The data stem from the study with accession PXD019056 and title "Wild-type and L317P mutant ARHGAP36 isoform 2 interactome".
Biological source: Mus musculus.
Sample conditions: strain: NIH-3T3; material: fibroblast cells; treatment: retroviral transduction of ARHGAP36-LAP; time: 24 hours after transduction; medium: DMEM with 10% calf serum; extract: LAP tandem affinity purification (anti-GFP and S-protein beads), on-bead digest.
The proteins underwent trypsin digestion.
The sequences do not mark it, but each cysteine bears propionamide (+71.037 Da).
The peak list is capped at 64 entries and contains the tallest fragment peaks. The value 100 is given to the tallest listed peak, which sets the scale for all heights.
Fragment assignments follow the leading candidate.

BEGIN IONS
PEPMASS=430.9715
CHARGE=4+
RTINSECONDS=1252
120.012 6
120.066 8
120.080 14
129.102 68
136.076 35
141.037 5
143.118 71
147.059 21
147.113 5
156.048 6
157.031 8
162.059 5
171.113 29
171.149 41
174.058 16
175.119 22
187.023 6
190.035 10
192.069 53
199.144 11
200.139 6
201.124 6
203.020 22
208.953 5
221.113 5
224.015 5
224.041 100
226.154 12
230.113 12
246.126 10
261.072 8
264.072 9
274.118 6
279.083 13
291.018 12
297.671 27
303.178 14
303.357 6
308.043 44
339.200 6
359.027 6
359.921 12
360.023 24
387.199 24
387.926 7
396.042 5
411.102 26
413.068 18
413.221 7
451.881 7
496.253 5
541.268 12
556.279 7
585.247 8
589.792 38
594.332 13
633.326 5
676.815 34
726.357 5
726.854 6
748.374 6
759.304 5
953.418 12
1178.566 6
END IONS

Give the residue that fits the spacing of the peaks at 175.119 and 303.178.
Taking the difference yields 128.059, in agreement with glutamine (Q), residue mass 128.059.

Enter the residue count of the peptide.
It contains 14 residues.

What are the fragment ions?
175.119 [y1 +R]; 303.178 [y2 +Q]; 594.332 [y4 +YK]; 297.671 [y4²⁺]; 953.418 [y7 +DED]; 541.268 [y8²⁺ +K]; 1178.566 [y9 +P]; 589.792 [y9²⁺]; 676.815 [y10²⁺ +C]; 726.357 [y11²⁺ +V]; 171.113 [b2 +AV]; 143.118 [a2]; 585.247 [PKDED internal]; 136.076 [imm Y]; 726.854 [y11²⁺ iso1]

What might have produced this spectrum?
{"AVVVCPKDEDYKQR": "99%"}

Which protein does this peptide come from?
Heterogeneous nuclear ribonucleoprotein U (Hnrnpu, Q8VEK3), residues 579 to 592.